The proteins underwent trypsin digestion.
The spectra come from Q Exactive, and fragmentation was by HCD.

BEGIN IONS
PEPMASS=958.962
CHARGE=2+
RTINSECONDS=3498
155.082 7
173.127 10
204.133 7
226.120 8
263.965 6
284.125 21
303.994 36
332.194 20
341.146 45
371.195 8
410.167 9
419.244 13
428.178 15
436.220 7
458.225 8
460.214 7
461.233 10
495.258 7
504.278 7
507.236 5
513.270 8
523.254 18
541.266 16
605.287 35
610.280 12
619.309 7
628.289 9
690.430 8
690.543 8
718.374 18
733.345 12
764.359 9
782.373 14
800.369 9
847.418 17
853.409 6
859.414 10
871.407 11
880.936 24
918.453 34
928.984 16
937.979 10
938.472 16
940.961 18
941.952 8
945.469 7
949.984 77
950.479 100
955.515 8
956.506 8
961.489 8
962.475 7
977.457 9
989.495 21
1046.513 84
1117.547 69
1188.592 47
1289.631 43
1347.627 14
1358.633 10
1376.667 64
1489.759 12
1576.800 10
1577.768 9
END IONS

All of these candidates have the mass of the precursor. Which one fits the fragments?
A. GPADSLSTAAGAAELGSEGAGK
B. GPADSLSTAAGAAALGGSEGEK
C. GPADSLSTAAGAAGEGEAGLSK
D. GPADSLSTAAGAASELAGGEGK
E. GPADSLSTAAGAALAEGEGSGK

Answer: A, GPADSLSTAAGAAELGSEGAGK. The counts of b and y ions that match are 24 for A, 19 for B, 19 for C, 20 for D and 20 for E.

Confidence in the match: 99%
Ions assigned: 1046.513 y12+ | 1117.547 y13+ | 1376.667 y16+ | 1188.592 y14+ | 341.146 b4+ | 1289.631 y15+ | 605.287 y7+ | 918.453 y10+ | 284.125 int PAD | 989.495 y11+ | 332.194 y4+ | 523.254 b6-H2O+ | 718.374 y8+ | 847.418 y9+ | 541.266 b6+ | 428.178 b5+ | 782.373 b9-H2O+ | 1489.759 y17+ | 610.280 b7-H2O+ | 871.407 b10+ | 1576.800 y18+ | 461.233 y5+ | 1358.633 y16-H2O+ | 628.289 b7+ | 800.369 b9+ | 410.167 b5-H2O+ | 513.270 a6+ | 371.195 int AELG | 226.120 b3+ | 495.258 y11++ | 204.133 y2+ | 155.082 b2+ | 853.409 b10-H2O+